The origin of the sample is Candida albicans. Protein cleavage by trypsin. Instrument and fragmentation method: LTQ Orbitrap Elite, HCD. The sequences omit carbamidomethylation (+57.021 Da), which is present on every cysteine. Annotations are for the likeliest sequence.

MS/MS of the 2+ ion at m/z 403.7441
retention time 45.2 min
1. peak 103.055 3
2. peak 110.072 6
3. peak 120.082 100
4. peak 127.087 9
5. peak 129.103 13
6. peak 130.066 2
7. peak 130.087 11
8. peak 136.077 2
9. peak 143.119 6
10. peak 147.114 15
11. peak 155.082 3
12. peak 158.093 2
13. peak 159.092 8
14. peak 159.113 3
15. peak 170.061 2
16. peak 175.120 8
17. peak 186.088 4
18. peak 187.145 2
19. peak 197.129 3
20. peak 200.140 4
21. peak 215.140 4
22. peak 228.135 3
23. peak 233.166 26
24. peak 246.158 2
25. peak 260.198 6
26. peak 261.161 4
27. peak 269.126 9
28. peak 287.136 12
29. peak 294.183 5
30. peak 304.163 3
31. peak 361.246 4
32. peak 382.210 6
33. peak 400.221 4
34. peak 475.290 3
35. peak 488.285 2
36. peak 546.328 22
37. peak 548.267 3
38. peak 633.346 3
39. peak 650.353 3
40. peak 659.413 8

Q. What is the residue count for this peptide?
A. 7 residues long.

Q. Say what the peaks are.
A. y1 147.114, y2 260.198, y3 361.246, y4 475.290, y5 546.328, y6 659.413, b2 261.161, y1-H2O 129.103, y1-NH3 130.087, a2 233.166, internal AN-CO 158.093, internal AN 186.088, internal TI-CO 187.145, internal TI-H2O 197.129, internal TI 215.140, internal ANT-H2O 269.126, internal ANT 287.136, internal LANT 400.221, immonium F 120.082

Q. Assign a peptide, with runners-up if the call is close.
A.
* FLANTIK (99%)

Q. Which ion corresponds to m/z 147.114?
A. m/z 147.114 is due to y1, that is, the last residue (K), charge 1+.

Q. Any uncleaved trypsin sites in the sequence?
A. The peptide contains none.

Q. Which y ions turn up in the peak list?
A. y1, y2, y3, y4, y5 and y6.